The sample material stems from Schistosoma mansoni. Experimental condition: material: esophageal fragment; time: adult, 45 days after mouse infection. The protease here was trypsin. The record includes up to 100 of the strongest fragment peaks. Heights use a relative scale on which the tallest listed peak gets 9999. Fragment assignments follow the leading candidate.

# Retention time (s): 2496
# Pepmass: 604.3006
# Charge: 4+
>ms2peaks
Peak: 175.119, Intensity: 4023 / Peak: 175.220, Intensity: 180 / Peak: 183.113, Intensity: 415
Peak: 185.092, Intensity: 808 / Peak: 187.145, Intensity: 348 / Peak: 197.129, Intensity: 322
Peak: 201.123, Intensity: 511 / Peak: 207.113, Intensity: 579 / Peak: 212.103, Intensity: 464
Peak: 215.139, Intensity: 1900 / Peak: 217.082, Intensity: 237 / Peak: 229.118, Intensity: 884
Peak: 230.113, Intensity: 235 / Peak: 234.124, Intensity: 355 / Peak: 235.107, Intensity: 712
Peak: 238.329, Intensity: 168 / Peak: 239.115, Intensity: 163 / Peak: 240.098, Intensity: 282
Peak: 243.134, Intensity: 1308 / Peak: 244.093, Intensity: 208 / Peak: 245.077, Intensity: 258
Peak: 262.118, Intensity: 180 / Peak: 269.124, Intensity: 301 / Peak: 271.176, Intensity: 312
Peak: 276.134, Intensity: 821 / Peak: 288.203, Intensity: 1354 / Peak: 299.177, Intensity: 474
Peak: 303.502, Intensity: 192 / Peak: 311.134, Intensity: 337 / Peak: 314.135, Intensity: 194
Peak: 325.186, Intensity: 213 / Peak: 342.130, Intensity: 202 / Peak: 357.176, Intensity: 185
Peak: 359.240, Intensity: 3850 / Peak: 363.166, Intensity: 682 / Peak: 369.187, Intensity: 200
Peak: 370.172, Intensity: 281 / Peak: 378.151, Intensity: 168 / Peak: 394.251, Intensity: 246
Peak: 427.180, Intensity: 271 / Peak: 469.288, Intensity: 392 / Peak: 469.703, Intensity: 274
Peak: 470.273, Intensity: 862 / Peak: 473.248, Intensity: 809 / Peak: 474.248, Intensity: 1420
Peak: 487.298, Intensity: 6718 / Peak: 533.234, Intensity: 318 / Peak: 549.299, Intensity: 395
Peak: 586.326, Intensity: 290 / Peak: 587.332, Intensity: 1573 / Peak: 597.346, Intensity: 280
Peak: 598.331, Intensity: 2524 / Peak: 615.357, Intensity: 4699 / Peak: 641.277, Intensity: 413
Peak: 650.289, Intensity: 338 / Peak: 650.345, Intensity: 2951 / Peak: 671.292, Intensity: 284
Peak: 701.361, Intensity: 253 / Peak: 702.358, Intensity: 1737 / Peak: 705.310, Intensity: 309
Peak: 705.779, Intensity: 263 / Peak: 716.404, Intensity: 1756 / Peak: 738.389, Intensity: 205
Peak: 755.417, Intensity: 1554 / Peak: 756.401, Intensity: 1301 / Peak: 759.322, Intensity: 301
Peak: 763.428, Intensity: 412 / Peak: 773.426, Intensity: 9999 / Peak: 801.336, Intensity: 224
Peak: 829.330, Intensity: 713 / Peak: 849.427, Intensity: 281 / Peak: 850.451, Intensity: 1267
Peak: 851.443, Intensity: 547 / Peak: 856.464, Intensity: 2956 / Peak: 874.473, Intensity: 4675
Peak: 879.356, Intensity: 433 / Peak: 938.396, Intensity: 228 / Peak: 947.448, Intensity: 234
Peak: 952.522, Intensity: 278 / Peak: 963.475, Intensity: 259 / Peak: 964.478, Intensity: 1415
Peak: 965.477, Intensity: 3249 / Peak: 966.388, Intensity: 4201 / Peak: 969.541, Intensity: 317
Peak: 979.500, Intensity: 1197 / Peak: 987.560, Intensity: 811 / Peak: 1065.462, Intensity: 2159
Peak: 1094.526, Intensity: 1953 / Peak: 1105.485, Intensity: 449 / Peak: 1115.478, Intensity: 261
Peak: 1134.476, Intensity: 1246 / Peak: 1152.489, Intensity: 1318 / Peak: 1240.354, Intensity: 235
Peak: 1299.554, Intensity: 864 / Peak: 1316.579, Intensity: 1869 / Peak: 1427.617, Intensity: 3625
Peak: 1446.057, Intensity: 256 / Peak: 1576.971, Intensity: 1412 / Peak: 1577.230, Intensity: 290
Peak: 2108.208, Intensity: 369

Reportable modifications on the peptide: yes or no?
No modification to report.

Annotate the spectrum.
y1 175.12
b2 185.09
int LT-CO 187.15
int LT-H2O 197.13
int SF-CO 207.11
int TQ-H2O 212.10
int LT 215.14
int ED-CO 217.08
int TQ 230.11
int SF 235.11
int ED 245.08
y2-NH3 271.18
int FQ 276.13
y2 288.20
b3 314.14
int PED 342.13
y3 359.24
int SFQ 363.17
y4-H2O 469.29
y4-NH3 470.27
y4 487.30
b9 2+ 533.23
y5-NH3 598.33
y5 615.36
b11-H2O 2+ 641.28
b11 2+ 650.29
b12-H2O 2+ 705.31
y6 716.40
y7-H2O 755.42
y7-NH3 756.40
y7 773.43
a7 801.34
b7 829.33
y15-NH3 2+ 849.43
y8-H2O 856.46
y8 874.47
a8 938.40
b8 966.39
y9-H2O 969.54
y9 987.56
b9 1065.46
b10-H2O 1134.48
b10 1152.49
b11 1299.55
b12 1427.62

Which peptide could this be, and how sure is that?
1. SPEDDREHVSFQLTGTQQAIR (confidence 99%)
Probable co-eluting peptide: IENFDISPNR, charge 2, m/z 602.80; its peaks: b2 243.13, b3 357.18, y4 473.25, y5 586.33, y6 701.36